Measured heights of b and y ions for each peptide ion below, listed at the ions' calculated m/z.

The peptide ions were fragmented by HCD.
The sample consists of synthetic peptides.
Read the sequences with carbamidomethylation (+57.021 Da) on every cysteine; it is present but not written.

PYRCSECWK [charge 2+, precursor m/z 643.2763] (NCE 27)
147.113 69 y1
333.192 72 y2
417.224 16 b3
477.184 47 b7(2+)
493.223 51 y3
513.218 12 y7(2+)
570.224 44 b8(2+)
594.750 19 y8(2+)
664.287 16 b5
793.330 83 b6
869.328 20 y6
953.360 100 b7
1139.440 95 b8

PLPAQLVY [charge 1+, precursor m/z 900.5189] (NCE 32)
211.144 64 b2
308.197 28 b3
379.234 30 b4
507.293 83 b5
522.292 11 y4
620.377 100 b6
690.382 66 y6
719.445 29 b7
803.466 8 y7

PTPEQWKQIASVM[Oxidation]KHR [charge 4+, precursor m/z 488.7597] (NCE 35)
156.593 3 y2(2+)
175.119 100 y1
199.108 83 b2
220.640 3 y3(2+)
294.158 10 y4(2+)
296.160 3 b3
312.178 40 y2
343.692 8 y5(2+)
387.208 13 y6(2+)
422.727 15 y7(2+)
440.273 33 y3
479.269 13 y8(2+)
498.251 4 b8(2+)
543.298 9 y9(2+)
552.959 3 y13(3+)
553.262 6 b5
585.310 44 y14(3+)
587.308 25 y4
590.311 4 b10(2+)
607.345 11 y10(2+)
618.993 5 y15(3+)
686.377 10 y5
700.385 11 y11(2+)
739.341 4 b6
764.414 8 y12(2+)
773.409 26 y6
828.936 8 y13(2+)
844.446 27 y7
957.530 9 y8
1085.588 5 y9